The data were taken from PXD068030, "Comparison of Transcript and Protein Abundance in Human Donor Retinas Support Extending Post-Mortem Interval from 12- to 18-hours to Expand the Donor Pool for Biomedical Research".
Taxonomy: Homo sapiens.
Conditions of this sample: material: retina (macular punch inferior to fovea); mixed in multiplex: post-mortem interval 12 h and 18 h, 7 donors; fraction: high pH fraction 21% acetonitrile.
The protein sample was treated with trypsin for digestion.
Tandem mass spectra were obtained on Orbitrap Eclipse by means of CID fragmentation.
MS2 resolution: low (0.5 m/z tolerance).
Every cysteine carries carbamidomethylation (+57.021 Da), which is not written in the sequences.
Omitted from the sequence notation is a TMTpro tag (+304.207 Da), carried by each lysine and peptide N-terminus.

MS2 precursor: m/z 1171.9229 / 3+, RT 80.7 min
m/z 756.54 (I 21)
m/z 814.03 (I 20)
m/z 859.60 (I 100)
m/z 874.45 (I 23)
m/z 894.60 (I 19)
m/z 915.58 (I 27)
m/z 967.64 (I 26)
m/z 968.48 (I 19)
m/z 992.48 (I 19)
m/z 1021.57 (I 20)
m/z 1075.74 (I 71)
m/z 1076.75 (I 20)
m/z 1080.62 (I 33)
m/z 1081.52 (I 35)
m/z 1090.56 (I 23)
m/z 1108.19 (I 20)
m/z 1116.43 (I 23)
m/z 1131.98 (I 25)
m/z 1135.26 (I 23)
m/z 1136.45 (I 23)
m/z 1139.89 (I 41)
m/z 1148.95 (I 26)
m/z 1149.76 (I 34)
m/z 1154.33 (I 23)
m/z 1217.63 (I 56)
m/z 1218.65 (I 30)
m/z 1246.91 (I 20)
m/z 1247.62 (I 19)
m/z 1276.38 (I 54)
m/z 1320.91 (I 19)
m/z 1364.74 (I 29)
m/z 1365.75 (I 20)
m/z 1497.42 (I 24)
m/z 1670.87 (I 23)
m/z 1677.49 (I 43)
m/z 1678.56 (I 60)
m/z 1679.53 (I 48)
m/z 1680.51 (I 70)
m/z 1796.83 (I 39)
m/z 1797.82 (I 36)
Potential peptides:
#1 SELISEGRPVETDSESEFPVFPTALTSER (highly likely)
PTMs: only the fixed ones | Molecular formula: C147[13C]7H242N36[15N]2O55 | Explained intensity: 47% | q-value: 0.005 | From protein: Rho GTPase-activating protein 21 (ARHGAP21, Q5T5U3) | Taxon: Homo sapiens
Peaks accounted for:
m/z 874.45: y(8)
m/z 1021.57: y(9)
m/z 1217.63: y(11)
m/z 1364.74: y(12)
m/z 1796.83: y(16)
m/z 1276.38: y(23)++
m/z 1497.42: y(27)++
m/z 859.60: b(13)++
m/z 967.64: b(15)++
m/z 1075.74: b(17)++
m/z 1148.95: b(18)++
m/z 1320.91: b(21)++
m/z 992.48: a(7) or y(27)-H2O+++
m/z 1247.62: y(22)++ or b(20)++
m/z 1218.65: y(11) 13C
m/z 1365.75: y(12) 13C
m/z 1797.82: y(16) 13C